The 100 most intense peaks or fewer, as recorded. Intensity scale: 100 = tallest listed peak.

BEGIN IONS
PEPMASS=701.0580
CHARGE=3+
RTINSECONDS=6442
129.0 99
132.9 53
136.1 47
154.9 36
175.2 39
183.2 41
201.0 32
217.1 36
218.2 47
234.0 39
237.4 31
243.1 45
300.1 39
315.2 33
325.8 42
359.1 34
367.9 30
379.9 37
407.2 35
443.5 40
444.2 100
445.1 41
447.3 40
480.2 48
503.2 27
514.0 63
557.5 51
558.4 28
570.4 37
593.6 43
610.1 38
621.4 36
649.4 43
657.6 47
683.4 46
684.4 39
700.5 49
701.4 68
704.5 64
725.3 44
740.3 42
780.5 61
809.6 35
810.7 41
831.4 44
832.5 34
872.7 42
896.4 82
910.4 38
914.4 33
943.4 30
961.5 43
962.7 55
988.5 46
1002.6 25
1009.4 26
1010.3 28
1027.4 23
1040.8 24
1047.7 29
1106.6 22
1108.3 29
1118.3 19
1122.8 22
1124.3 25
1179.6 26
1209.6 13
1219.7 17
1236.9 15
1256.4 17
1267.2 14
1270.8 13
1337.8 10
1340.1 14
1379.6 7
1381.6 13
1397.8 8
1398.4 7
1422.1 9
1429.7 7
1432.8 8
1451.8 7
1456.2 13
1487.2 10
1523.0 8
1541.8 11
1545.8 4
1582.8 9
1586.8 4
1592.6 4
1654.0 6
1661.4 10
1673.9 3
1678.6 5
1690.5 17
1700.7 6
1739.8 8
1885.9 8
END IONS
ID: (ac)-AGEQKPSSSILEQFILLAK, probability 99%
Modified residues: acetylation on the N-terminus
Elemental formula: C95H157N23O30
Monoisotopic mass: 2100.1467 Da
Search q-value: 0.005
Order taken from the database: A1-E3, E12-Q13, A18-K19
Fragment matches:
- 218.2: y2 +AK
- 444.2: y4 +LL
- 557.5: y5 +I
- 704.5: y6 +F
- 961.5: y8 +EQ
- 725.3: y13 2+
- 1545.8: y14 +P
- 1673.9: y15 +K
- 300.1: b3 +(ac)-AGE
- 740.3: b7
- 914.4: b9 +SS
- 1027.4: b10 +I
- 514.0: b10 2+
- 1397.8: b13 +LEQ
- 129.0: y1-H2O
- 1009.4: b10-H2O
- 1379.6: b13-H2O
- 445.1: y4 iso1

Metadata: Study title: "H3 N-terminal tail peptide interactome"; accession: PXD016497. Derived from Xenopus laevis. Experimental condition: material: egg extract; extract: biotinylated H3.3 N-terminal tail peptide pull-down, streptavidin beads. Protein digestion was performed with trypsin. The mass spectrometer used was Orbitrap Fusion, with HCD as the fragmentation method. Expect fragment mass errors of up to 0.5 m/z.